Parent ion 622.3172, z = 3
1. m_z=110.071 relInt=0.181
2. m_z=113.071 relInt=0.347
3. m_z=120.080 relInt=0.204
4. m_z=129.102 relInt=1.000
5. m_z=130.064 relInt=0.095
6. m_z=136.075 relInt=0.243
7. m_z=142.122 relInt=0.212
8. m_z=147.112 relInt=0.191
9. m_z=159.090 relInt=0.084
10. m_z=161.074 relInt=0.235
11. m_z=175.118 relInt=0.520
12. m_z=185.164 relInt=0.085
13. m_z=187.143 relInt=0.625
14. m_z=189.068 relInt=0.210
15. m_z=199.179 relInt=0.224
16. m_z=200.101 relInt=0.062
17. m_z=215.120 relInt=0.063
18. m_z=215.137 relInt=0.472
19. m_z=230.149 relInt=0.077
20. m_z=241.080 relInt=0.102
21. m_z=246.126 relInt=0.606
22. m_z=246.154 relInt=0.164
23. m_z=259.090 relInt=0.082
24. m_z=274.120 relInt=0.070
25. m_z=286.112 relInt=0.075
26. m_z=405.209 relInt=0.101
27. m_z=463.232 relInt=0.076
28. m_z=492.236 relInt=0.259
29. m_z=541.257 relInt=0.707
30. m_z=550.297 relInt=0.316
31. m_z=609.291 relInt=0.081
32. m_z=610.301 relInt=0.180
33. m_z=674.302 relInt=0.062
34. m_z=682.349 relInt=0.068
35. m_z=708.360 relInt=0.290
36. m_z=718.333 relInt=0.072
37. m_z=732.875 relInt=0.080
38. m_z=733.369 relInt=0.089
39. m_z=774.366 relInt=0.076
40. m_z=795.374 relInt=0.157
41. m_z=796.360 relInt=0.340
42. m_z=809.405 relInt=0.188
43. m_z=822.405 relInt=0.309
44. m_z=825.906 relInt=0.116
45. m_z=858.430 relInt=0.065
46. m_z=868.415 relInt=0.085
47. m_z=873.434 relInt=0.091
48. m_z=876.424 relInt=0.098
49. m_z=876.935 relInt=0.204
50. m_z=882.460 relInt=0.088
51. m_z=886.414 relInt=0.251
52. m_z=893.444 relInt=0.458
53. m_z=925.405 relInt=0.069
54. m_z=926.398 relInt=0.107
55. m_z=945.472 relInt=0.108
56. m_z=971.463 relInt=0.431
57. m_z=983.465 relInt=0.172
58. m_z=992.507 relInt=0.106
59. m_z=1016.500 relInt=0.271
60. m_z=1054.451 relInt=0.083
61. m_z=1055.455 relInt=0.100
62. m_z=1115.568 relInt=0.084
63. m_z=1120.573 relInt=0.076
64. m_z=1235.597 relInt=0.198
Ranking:
#1 ITGETKDQVANSAFVER 99%
Modified residues: none; Elemental formula: C79H129N23O29; Calculated monoisotopic mass: 1863.9327 Da; Precursor mass error: -1.5 ppm; Share of listed intensity explained: 33%; Bond coverage: 12 of 16; Species: Homo sapiens; Measured neutral mass: 1863.930 Da; Order taken from the database: G3-E4, S12-A13, F14-E16
Labelled peaks: 187.143 [a2], 175.118 [y1], 215.137 [b2], 893.444 [y8], 550.297 [y4], 822.405 [y7], 708.360 [y6], 120.080 [imm(F)], 1235.597 [y11], 825.906 [y15 2+], 992.507 [y9], 405.209 [internal SAFV], 876.424 [y16 2+], 873.434 [b8], 609.291 [y11-H2O 2+], 732.875 [y13 2+], 1120.573 [y10], 682.349 [y12 2+]

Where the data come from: Species sampled: Homo sapiens. Fragmentation by HCD.